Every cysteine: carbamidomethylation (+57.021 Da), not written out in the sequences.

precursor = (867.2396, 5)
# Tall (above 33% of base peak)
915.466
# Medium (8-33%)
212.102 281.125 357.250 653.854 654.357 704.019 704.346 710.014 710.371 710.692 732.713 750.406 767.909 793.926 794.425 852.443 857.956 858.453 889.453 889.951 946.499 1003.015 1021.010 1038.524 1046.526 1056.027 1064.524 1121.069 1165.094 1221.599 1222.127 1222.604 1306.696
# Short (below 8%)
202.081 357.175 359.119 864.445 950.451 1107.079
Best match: IAAGDRLRGQYQGLSQDPNSLSNLDQDLPNNM[+15.9949]IHQVPIK
Estimated confidence: good
Mods: oxidation on M32; Molecular formula: C184H299N57O62S; Bonds covered: 13 of 38; Stretches of unproven order: I1-L14, P18-N19, D25-Q26, D27-L28, P29-V36, P37-K39
Annotation: {"int. NS": 202.081, "int. PN": 212.102, "int. LDQ": 357.175, "y3": 357.250, "int. DQD": 359.119, "y11^2": 653.854, "y11^2 isotope": 654.357, "b20^3": 710.014, "b14^2": 750.406, "y13^2": 767.909, "b15^2": 793.926, "b15^2 isotope": 794.425, "b24^3": 852.443, "b16^2": 857.956, "b16^2 isotope": 858.453, "y15^2": 889.453, "y15^2 isotope": 889.951, "b17^2": 915.466, "y17^2": 1003.015, "b19^2": 1021.010, "y18^2": 1046.526, "b20-NH3^2": 1056.027, "b20^2": 1064.524, "b21^2": 1121.069, "b23^2": 1221.599, "y11": 1306.696}

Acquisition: The biological source of the sample is Homo sapiens. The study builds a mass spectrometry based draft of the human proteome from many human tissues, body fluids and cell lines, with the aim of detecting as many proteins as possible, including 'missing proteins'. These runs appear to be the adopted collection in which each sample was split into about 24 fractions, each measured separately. The proteins underwent trypsin digestion. Tandem mass spectra were obtained by HCD.